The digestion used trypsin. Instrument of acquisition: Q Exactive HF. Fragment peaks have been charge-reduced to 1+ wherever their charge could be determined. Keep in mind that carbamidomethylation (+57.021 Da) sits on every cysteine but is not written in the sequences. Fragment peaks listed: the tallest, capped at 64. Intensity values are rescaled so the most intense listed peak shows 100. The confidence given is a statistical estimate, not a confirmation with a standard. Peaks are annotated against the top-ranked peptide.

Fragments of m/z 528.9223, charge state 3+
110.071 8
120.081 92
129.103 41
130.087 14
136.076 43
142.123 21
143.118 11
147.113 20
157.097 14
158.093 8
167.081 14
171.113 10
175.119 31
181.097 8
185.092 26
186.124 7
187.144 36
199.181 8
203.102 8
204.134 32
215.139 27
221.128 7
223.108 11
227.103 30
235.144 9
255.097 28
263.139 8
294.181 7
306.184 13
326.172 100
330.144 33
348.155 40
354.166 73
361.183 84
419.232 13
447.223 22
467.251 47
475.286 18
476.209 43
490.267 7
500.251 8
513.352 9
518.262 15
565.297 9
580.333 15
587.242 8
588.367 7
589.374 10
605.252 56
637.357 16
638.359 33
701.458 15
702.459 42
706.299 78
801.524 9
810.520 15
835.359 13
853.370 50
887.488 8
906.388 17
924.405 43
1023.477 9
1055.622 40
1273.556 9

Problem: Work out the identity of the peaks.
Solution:
120.081	immonium F
136.076	immonium Y
143.118	int(VA-CO)
157.097	int(PS-CO)
158.093	y1-NH3
167.081	int(PS-H2O)
171.113	int(VA)
175.119	y1
181.097	y3^2
185.092	int(PS)
187.144	a2
215.139	b2
235.144	int(YV-CO)
263.139	int(YV)
294.181	b3-H2O
330.144	int(PSY-H2O)
348.155	int(PSY)
361.183	y3
419.232	int(VAFT)
447.223	int(PSYV)
476.209	y4
518.262	int(PSYVA)
587.242	y5-H2O
605.252	y5
706.299	y6
835.359	y7-H2O
853.370	y7
906.388	y8-H2O
924.405	y8
1023.477	y9
1273.556	y11

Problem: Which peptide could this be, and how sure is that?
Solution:
* ITPSYVAFTEDGER	0.99